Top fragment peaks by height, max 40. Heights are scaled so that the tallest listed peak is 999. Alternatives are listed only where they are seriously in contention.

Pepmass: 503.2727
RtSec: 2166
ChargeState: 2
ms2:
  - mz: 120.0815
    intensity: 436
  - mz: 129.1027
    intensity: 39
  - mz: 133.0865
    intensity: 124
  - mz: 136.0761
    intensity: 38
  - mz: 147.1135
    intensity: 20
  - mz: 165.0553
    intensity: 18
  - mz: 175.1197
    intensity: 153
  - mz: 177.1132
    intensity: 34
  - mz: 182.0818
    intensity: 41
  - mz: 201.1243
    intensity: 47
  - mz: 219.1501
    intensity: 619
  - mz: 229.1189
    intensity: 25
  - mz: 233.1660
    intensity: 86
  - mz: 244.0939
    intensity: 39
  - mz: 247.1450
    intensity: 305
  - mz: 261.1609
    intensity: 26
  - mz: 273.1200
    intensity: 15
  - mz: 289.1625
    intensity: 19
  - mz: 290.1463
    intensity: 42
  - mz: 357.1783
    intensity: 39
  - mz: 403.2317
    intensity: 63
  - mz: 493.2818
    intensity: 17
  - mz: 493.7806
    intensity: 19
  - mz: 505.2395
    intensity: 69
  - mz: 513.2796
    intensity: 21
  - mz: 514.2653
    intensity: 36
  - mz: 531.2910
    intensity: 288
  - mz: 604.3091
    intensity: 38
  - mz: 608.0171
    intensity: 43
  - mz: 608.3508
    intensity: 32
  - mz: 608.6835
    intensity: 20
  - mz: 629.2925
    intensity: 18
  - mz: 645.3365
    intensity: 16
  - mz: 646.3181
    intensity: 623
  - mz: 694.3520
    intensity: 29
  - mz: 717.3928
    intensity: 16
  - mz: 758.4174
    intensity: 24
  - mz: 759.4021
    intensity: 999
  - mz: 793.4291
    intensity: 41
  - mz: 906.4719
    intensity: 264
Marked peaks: 175.1197 is y1, 290.1463 is y2, 403.2317 is y3, 531.2910 is y4, 646.3181 is y5, 759.4021 is y6, 906.4719 is y7, 247.1450 is b2, 273.1200 is y2-NH3, 513.2796 is y4-H2O, 514.2653 is y4-NH3, 629.2925 is y5-NH3, 219.1501 is a2, 201.1243 is int. ID-CO, 229.1189 is int. ID, 233.1660 is int. FI-CO, 244.0939 is int. DQ, 261.1609 is int. FI, 357.1783 is int. IDQ, 120.0815 is F immonium
Possible peptides:
  VFIDQIN[Deamidated]R (confidence 0.99)
Modifications: deamidation on N7; Molecular formula: C45H72N12O14; Precursor mass error: +1.7 ppm; Bond coverage: 7 of 7; Protein match: Protein O-glucosyltransferase 1 (POGLUT1, Q8NBL1); Residues: 34-41; Residues the ladder does not order: none

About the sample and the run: Source species: Homo sapiens. Proteins were digested with trypsin. Fragmentation type: HCD.